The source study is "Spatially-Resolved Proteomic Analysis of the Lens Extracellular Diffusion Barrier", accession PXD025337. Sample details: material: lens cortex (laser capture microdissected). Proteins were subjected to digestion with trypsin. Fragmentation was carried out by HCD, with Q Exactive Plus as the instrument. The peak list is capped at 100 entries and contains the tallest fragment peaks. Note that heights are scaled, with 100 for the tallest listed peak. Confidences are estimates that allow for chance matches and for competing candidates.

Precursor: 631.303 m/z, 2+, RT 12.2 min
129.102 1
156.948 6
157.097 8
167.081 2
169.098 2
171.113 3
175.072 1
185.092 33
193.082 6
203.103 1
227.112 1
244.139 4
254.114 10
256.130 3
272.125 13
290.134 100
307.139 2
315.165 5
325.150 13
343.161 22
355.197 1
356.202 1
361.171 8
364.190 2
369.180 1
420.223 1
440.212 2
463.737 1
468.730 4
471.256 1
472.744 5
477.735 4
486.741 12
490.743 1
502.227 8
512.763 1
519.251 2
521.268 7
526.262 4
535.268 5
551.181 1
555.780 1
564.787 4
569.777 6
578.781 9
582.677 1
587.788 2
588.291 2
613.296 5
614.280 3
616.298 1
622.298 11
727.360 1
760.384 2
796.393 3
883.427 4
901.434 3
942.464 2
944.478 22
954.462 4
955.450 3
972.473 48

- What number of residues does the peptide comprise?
  The peptide is 12 residues long.

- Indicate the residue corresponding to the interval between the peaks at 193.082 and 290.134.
  The interval measures 97.052 and matches proline (P), residue mass 97.053.

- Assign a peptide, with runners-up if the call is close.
  SREEKPSSAPSS [99%]

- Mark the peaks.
  157.097 = internal-PS-28, 167.081 = internal-PS-18, 169.098 = internal-AP, 175.072 = y2-18, 185.092 = internal-PS, 193.082 = y2, 227.112 = b2-17, 244.139 = b2, 256.130 = internal-SAP, 272.125 = y3-18, 290.134 = y3, 343.161 = y4-18, 355.197 = internal-EKP, 361.171 = y4, 364.190 = b6^2+, 440.212 = internal-PSSAP, 477.735 = b9-18^2+, 486.741 = b9^2+, 502.227 = b4, 526.262 = b10-18^2+, 535.268 = b10^2+, 569.777 = b11-18^2+, 578.781 = b11^2+, 587.788 = y11^2+, 588.291 = y11^2+ iso1, 613.296 = b5-17, 614.280 = y7-18, 622.298 = prec-18^2+, 760.384 = y8, 796.393 = b7-18, 883.427 = b8-18, 901.434 = b8, 944.478 = a9, 954.462 = b9-18, 955.450 = b9-17, 972.473 = b9